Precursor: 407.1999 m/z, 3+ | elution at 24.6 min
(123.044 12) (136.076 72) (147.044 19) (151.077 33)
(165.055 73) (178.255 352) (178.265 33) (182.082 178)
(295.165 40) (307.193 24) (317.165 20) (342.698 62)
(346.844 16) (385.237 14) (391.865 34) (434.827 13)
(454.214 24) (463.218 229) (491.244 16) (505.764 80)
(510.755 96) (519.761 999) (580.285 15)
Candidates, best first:
* THTRHYELY: confident, 99%
Intensity explained: 68%
Cleavages seen: 4 of 8
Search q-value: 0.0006
Order taken from the database: T1-H2, T3-H5, Y6-E7
Assignments:
136.08  imm(Y)
182.08  y1
295.17  y2
317.17  b5²⁺
454.21  b7-H2O²⁺
463.22  b7²⁺
491.24  y7²⁺
510.76  b8-H2O²⁺
519.76  b8²⁺

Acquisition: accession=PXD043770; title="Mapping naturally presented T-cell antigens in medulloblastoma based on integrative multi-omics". Sample species: Homo sapiens. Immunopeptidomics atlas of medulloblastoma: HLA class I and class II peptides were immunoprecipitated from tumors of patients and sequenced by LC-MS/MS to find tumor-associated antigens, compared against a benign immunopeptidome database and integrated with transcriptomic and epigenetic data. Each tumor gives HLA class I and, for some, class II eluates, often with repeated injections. Sample details: material: brain tumor tissue; clinical group: medulloblastoma; extract: HLA class I immunoprecipitation (W6/32). These peptides were analyzed without prior protease digestion. The measurements used Orbitrap Fusion Lumos as the mass spectrometer and CID for fragmentation.